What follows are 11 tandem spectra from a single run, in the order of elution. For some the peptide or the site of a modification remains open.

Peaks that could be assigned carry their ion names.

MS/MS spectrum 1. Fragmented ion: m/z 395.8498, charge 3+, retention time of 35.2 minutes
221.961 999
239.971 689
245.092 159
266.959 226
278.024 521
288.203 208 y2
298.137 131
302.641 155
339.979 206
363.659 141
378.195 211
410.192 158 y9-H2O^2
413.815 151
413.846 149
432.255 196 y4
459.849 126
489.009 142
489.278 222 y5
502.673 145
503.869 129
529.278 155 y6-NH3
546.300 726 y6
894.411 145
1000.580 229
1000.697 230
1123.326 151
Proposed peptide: NAYGSM(ox)GGGSLR
Est. probability: 0.90
Close rivals: -

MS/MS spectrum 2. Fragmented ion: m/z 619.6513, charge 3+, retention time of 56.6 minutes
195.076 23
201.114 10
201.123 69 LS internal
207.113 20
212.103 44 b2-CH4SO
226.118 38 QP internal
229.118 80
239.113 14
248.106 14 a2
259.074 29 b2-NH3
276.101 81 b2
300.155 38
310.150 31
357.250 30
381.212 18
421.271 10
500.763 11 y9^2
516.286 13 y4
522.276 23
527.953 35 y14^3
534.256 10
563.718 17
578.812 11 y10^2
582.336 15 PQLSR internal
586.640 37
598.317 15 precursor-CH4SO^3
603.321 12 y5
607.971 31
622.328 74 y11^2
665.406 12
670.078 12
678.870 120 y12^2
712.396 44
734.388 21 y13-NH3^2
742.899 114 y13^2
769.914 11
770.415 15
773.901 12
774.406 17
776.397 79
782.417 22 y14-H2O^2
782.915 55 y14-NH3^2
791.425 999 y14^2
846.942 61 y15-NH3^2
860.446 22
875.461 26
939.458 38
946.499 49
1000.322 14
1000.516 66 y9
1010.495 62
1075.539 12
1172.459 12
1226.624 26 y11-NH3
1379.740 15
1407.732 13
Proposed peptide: M(ox)QPQLSRPQTASNQVR
Est. probability: 0.99
Close rivals: -

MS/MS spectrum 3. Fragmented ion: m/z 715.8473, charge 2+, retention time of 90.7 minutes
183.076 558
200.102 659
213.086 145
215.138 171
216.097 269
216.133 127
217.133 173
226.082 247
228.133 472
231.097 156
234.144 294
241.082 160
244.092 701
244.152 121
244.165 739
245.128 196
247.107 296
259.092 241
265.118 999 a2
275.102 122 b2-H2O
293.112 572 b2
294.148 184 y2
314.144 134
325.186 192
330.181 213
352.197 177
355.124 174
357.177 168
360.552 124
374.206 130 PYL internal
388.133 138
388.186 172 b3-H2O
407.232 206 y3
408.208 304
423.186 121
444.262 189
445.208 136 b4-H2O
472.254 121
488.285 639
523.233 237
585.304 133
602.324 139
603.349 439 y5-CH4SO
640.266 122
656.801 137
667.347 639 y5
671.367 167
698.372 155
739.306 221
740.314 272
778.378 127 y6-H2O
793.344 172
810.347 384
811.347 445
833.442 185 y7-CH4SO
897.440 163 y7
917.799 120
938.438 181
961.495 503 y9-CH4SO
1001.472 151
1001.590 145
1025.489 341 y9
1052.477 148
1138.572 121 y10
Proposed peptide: EYIGATEPYLM(ox)K
Est. probability: 0.99
Close rivals: -
Probably co-isolated: AQNEIEEEFNKATDDSSSK (3+), giving b2 (200.10); y2 (234.14); b3 (314.14); y4 (408.21); y5 (523.23); y7 (739.31); y8 (810.35); y9 (938.44); y10 (1052.48)

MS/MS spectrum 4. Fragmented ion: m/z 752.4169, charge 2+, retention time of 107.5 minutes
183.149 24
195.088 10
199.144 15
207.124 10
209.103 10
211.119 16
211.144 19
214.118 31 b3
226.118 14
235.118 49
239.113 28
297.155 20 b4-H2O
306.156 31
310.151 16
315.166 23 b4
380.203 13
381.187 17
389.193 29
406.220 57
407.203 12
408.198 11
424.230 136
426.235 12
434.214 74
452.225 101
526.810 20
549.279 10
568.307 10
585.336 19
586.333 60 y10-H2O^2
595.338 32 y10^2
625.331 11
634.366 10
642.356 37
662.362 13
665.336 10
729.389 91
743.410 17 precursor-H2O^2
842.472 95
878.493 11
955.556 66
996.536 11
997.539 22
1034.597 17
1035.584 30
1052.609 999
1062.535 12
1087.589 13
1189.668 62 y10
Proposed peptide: AAATGNKKIMLTER
Est. probability: 0.60
Close rivals: -

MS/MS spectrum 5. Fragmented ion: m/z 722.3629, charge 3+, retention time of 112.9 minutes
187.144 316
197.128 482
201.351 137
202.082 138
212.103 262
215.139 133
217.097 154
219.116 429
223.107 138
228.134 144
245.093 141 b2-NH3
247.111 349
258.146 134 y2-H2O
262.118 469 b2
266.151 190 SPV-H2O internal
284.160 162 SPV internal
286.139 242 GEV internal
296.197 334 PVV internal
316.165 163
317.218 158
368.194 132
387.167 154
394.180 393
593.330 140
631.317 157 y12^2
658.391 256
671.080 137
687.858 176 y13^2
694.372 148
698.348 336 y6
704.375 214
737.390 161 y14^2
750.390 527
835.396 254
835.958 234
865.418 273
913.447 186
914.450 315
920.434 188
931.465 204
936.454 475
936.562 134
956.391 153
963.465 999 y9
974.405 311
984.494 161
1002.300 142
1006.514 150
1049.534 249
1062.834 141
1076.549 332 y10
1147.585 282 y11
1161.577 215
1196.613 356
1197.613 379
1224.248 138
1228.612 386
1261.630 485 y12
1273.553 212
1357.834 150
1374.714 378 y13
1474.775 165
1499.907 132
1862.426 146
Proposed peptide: FNM(ox)SPVVLNAIGAHHGEVEK
Est. probability: 0.90
Close rivals: -
Probably co-isolated: M(ox)VFIADYGAGNLR (2+), giving b2 (247.11); b3 (394.18); y7 (750.39); y8 (865.42); y9 (936.45); y10 (1049.53); y11 (1196.61)

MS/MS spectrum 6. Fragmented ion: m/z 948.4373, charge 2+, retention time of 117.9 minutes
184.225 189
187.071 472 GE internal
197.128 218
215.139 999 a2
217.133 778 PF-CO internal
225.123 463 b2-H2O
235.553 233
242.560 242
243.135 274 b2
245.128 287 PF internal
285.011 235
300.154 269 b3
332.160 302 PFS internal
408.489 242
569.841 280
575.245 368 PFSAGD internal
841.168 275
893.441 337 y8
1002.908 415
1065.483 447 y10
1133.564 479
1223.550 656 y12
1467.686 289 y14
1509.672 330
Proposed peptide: EIGEPFSAGDFAEQAAEK
Est. probability: 0.90
Close rivals: -

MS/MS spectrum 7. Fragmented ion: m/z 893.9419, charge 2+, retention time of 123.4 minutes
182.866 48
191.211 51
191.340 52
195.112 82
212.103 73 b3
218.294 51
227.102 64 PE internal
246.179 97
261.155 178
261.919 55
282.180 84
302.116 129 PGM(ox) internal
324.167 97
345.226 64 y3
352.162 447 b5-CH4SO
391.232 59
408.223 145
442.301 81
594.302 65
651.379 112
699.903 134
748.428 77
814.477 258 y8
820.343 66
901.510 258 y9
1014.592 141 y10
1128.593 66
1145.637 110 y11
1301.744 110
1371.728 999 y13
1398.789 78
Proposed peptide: GGPGM(ox)PEMLSPTSAIIGR
Est. probability: 0.90
Close rivals: -

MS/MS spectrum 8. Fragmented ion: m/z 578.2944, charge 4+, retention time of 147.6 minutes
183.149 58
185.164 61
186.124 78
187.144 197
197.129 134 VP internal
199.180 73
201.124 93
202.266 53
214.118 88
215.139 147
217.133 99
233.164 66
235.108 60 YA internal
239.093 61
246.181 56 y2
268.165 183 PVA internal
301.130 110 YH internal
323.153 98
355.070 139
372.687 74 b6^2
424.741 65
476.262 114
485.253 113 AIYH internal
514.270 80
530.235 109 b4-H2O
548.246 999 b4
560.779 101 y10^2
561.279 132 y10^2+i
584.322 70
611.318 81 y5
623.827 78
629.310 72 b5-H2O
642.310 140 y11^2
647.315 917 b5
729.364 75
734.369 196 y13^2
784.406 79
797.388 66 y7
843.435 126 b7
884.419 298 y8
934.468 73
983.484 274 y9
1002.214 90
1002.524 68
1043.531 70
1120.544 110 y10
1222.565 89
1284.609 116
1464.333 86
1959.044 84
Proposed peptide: ERFDVPVAIYHVSGEYAMVK
Est. probability: 0.99
Close rivals: -

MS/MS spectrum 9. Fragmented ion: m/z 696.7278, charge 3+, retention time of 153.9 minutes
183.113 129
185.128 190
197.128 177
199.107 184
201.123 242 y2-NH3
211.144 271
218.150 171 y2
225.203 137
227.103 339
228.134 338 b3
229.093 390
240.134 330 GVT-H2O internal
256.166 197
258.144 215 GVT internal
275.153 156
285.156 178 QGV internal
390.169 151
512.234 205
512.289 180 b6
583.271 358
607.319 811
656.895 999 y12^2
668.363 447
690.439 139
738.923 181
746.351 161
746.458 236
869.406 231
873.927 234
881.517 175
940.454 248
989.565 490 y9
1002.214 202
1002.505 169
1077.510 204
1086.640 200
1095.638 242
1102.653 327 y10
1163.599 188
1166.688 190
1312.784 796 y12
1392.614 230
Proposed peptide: GGIQGVTYPLISDINKTIAK
Est. probability: 0.90
Close rivals: -

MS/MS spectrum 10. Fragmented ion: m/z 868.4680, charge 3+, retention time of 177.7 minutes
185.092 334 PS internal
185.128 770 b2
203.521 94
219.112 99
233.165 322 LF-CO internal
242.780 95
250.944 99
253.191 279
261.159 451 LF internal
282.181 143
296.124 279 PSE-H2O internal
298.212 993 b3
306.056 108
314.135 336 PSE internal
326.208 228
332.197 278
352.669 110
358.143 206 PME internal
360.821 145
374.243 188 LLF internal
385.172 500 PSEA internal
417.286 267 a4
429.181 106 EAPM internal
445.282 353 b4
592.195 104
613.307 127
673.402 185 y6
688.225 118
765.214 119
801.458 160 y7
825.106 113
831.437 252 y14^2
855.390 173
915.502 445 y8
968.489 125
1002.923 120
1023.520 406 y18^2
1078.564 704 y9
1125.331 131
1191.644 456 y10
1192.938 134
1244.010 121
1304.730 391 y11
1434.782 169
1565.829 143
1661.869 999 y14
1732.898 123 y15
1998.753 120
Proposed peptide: ALLFIPSEAPMELLYNQGALEKR
Est. probability: 0.99
Close rivals: -

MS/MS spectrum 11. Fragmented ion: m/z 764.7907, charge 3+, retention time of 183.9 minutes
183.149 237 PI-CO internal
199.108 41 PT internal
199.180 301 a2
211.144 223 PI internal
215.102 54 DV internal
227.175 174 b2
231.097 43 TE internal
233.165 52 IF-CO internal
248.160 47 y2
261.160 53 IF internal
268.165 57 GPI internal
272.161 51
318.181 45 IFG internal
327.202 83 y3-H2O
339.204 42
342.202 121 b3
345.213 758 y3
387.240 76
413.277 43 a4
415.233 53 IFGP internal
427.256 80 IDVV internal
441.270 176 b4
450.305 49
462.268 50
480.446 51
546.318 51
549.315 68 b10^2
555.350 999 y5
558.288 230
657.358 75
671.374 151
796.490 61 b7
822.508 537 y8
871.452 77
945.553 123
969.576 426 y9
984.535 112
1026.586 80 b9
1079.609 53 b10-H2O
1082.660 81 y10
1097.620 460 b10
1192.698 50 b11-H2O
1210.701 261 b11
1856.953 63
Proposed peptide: IIDVVKQTEAIIFGPIPLPTK
Est. probability: 0.99
Close rivals: -

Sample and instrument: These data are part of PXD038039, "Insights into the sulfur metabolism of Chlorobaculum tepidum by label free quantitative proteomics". The sample material stems from Chlorobaculum tepidum TLS. The peptides come from proteins digested with trypsin. Frag. method: HCD.